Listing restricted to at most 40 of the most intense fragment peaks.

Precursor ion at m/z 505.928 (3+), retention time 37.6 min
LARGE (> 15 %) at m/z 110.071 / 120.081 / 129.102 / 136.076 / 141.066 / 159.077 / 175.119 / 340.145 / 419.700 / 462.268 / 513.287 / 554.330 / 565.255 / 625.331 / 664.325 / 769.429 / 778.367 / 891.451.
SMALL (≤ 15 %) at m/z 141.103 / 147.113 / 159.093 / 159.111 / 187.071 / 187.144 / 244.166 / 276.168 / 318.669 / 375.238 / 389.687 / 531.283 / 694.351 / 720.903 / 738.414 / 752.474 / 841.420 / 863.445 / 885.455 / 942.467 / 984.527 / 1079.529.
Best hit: AMHPQVNIYSVTR
ID confidence: high, 99%
Modified residues: none
Calculated mass: 1514.7664 Da
Source protein: Fascin (Fscn1, Q61553)
Neutral mass: 1514.762 Da
Cleavage: one end was not made by the enzyme
Ion assignments: 110.071 (imm(H)), 136.076 (imm(Y)), 175.119 (y1), 276.168 (y2), 340.145 (b3), 375.238 (y3), 389.687 (b7++), 462.268 (y4), 565.255 (b5), 625.331 (y5), 664.325 (b6), 738.414 (y6), 778.367 (b7), 891.451 (b8)

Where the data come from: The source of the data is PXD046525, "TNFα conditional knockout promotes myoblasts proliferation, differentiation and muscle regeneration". This one is from Mus musculus. The study asks how loss of TNFα in muscle affects myoblast differentiation and which proteins in the TNFα pathway change. Primary myoblasts from floxed control and TNFα conditional knockout mice were differentiated for 2 days, and their nuclear and cytoplasmic proteins were profiled separately. The sample was digested using trypsin. These are HCD spectra acquired on Orbitrap Exploris 480.